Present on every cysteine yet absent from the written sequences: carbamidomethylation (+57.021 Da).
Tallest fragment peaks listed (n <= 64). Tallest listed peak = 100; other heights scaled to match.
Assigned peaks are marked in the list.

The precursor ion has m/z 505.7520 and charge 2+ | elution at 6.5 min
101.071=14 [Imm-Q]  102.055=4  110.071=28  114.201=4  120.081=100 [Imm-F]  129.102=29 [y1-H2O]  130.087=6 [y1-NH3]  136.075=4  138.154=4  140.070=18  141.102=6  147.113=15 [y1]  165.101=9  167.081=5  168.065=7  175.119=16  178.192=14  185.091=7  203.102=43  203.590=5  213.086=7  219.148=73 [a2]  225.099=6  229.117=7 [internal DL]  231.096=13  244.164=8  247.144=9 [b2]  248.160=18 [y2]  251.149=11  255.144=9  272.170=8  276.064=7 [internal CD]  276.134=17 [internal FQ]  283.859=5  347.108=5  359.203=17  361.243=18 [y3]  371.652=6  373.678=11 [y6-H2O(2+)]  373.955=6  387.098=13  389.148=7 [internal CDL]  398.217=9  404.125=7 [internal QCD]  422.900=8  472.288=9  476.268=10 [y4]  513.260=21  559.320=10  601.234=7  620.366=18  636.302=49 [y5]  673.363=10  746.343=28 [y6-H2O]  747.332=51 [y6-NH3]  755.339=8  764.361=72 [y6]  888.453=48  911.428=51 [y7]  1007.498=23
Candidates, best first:
- VFQCDLTK (prob. 0.99)
Chemical formula: C44H71N11O14S; Theoretical neutral mass: 1009.4903 Da; Explained intensity: 57%; Cleavages seen: 7 of 7; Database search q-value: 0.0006; Observed mass: 1009.489 Da; Order taken from the database: none
Looks chimeric with: TEFLHSQNSLSPR, charge 3, m/z 505.92; its peaks: 175.12: y1, 231.10: b2, 272.17: y2, 359.20: y3, 472.29: y4, 559.32: y5, 673.36: y6, 888.45: y8

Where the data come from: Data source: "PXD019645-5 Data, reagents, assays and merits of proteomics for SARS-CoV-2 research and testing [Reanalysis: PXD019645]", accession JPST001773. Digested with trypsin. Spectrometer: Orbitrap Fusion Lumos.